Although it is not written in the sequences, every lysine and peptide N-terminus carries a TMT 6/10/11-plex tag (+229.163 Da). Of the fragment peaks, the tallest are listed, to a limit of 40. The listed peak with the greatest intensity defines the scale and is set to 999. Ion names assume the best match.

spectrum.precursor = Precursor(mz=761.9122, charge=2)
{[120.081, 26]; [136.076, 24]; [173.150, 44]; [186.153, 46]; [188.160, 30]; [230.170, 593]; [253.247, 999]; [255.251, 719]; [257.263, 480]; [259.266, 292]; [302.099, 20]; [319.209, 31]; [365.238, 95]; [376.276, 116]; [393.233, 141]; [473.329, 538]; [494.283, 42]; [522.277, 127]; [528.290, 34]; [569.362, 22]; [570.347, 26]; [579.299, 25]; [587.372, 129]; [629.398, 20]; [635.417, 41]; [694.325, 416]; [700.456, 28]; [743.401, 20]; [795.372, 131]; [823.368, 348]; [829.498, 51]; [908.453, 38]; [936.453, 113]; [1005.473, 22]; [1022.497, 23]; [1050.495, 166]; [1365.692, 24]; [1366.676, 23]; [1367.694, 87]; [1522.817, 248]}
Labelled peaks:
ion	m/z
y1	376.276
y2	473.329
y3	587.372
y4	700.456
y5	829.498
b1	393.233
b2	522.277
b3	579.299
b4	694.325
b5	823.368
b6	936.453
b7	1050.495
y3-H2O	569.362
y3-NH3	570.347
a1	365.238
a2	494.283
a5	795.372
a6	908.453
a7	1022.497
precursor	1522.817
internal-EGD	302.099
immonium Y	136.076
intact tag	230.170
Proposed peptide: YEGDEINPK
Assignment confidence: confident
Elemental formula: C62[13C]8H109N13[15N]2O22
Calculated mass: 1521.8081 Da
Intensity explained: 54%
Cleavages seen: 8 of 8
Protein match: Annexin (KIW84_056064, A0A9D4WX61)
Protein positions: 157-165
Organism: Pisum sativum
Measured neutral mass: 1521.810 Da

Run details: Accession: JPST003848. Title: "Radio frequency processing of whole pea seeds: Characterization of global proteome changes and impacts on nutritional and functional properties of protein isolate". Species: Lathyrus oleraceus subsp. oleraceus. Recorded for this sample: material: seed protein isolate. Digestion was done with trypsin. Instrument of acquisition: Q Exactive.